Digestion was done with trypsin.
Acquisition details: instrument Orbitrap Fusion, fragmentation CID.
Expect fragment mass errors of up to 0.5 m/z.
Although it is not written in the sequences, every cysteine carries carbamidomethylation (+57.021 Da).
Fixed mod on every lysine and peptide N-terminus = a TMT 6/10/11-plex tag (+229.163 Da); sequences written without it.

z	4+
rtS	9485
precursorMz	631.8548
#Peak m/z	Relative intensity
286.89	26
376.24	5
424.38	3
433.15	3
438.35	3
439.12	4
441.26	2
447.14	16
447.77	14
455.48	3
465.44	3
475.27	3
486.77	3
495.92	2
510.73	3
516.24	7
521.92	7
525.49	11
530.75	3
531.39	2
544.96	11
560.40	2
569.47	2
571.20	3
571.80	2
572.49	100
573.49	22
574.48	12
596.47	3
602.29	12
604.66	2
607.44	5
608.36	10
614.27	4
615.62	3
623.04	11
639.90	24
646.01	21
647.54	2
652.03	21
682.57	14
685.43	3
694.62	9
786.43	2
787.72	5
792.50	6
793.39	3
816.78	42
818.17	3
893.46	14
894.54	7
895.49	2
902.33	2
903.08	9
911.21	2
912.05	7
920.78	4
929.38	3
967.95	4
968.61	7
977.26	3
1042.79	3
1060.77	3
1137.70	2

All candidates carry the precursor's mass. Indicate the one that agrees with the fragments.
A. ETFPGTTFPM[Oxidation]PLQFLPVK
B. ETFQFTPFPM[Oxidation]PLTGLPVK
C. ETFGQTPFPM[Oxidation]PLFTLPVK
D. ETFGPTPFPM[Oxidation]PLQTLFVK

C
Looking at matched b and y ions, we get 7 for A, 7 for B, 13 for C and 3 for D.

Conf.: 99%
Labelled peaks:
286.89	y3++
376.24	y1+
475.27	y2+
572.49	y3+
573.49	y3+ 13C
607.44	b3+
646.01	y9++
682.57	b10-H2O++
694.62	y10++
792.50	b5+
793.39	b5+ 13C
816.78	y12++
893.46	b6+
894.54	b6+ 13C
977.26	b15++
1137.70	b8+